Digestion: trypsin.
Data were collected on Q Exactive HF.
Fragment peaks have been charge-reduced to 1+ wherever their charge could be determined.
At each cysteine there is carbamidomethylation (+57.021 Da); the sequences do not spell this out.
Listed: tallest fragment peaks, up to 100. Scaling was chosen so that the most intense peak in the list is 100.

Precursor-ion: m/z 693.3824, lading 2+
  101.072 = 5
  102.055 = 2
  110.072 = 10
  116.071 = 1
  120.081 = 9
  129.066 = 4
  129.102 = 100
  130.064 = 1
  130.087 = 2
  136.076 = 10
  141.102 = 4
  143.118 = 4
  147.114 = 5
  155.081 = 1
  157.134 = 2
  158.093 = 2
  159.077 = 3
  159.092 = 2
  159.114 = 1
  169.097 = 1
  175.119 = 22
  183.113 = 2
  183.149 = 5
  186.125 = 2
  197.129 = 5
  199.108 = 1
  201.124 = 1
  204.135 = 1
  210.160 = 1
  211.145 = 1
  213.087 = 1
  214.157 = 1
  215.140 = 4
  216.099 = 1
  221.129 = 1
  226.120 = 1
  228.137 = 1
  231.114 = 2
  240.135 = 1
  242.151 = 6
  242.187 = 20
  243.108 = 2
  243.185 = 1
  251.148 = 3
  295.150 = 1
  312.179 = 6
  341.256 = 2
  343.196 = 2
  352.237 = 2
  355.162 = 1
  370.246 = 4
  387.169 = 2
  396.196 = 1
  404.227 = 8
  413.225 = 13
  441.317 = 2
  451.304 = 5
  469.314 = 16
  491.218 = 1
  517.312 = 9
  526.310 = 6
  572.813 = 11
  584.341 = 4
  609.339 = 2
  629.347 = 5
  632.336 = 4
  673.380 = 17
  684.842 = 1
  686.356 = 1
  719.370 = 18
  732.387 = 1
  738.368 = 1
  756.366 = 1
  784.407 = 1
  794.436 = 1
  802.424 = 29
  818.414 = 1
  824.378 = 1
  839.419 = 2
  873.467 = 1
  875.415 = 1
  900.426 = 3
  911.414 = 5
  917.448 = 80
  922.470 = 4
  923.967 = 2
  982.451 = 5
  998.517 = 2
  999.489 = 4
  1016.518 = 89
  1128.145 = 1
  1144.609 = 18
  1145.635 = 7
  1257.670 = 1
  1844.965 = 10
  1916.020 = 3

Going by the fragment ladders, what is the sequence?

The 2+ precursor ion, m/z 693.3824, has neutral mass 1384.750 Da.

We read the y series from the C-terminus, starting from water plus a proton (19.018):
y1 175.119: +156.101 = R
y2 312.179: +137.060 = H
y3 413.225: +101.046 = T
y4 526.310: +113.085 = L/I
y5 673.380: +147.070 = F
y6 802.424: +129.044 = E
y7 917.448: +115.024 = D
y8 1016.518: +99.070 = V
y9 1144.609: +128.091 = K
The gap from the last y ion to the whole peptide (MH+) is 241.15, which corresponds to maybe L/I + Q; order not shown

The b-ion series, read from the N-terminus, with a start of 1.007 (one proton):
b? 129.066: +128.059 = maybe Q, or A + G; order not shown
b? 242.151: +113.085 = L/I
b? 370.246: +128.095 = K
b? 469.314: +99.068 = V
b? 584.341: +115.027 = D

Result: <128.059>LKVDEFLTHR, incomplete where a mass is shown. I and L are not distinguished.

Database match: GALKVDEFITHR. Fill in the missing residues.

128.059 = GA (calculated 128.059)
Its calculated mass is 1384.746 Da, and the precursor gives 1384.750.

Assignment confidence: firm
Fragment matches: [(101.072, "a2"), (102.055, "E immonium"), (110.072, "H immonium"), (120.081, "F immonium"), (129.066, "b2"), (158.093, "y1-NH3"), (175.119, "y1"), (197.129, "IT-H2O internal"), (214.157, "a3"), (215.140, "IT internal"), (242.151, "b3"), (242.187, "LK internal"), (295.150, "y2-NH3"), (312.179, "y2"), (341.256, "LKV internal"), (343.196, "KVD internal"), (352.237, "b4-H2O"), (370.246, "b4"), (396.196, "y3-NH3"), (413.225, "y3"), (441.317, "a5"), (451.304, "b5-H2O"), (469.314, "b5"), (491.218, "VDEF internal"), (526.310, "y4"), (572.813, "y9++"), (584.341, "b6"), (629.347, "y10++"), (673.380, "y5"), (784.407, "y6-H2O"), (802.424, "y6"), (900.426, "y7-NH3"), (917.448, "y7"), (998.517, "y8-H2O"), (999.489, "y8-NH3"), (1016.518, "y8"), (1144.609, "y9")]